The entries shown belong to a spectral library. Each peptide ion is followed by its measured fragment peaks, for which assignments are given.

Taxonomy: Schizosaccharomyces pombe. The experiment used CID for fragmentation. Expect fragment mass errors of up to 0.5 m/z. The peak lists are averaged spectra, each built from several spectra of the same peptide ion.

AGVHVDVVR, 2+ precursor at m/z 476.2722
(175.20;6) y1
(209.20;4)
(210.20;2)
(220.20;2)
(221.20;2)
(237.10;9)
(274.30;3) y2
(320.30;3)
(334.30;2)
(337.20;9) a4
(347.30;2)
(362.70;100) y6²⁺
(364.00;2)
(365.20;16) b4
(366.20;2) b4 M+1
(373.30;23) y3
(374.40;3) y3 M+1
(390.40;14)
(393.10;2)
(405.20;2)
(412.40;13) y7²⁺
(415.80;2)
(419.20;3)
(423.40;2)
(424.10;2)
(432.20;2)
(436.40;6)
(437.30;2)
(439.80;2)
(440.80;14) y8²⁺
(441.40;4)
(445.60;3)
(448.30;2)
(449.00;2)
(451.50;2)
(453.70;4)
(454.60;2)
(455.50;3)
(456.20;2)
(458.10;9)
(459.20;13)
(460.70;2)
(461.40;6)
(462.70;3)
(464.20;21) b5
(465.10;5) b5 M+1
(467.20;16)
(467.60;17) prec-H2O²⁺
(469.60;3)
(488.30;35) y4
(489.30;8) y4 M+1
(579.30;13) b6
(580.30;3) b6 M+1
(587.40;50) y5
(588.40;13) y5 M+1
(600.20;3)
(607.30;2)
(678.40;5) b7
(723.30;2)
(724.40;23) y6
(725.50;7) y6 M+1
(777.50;8) b8
(778.40;3) b8 M+1
(819.30;2)
Estimated probability: 99%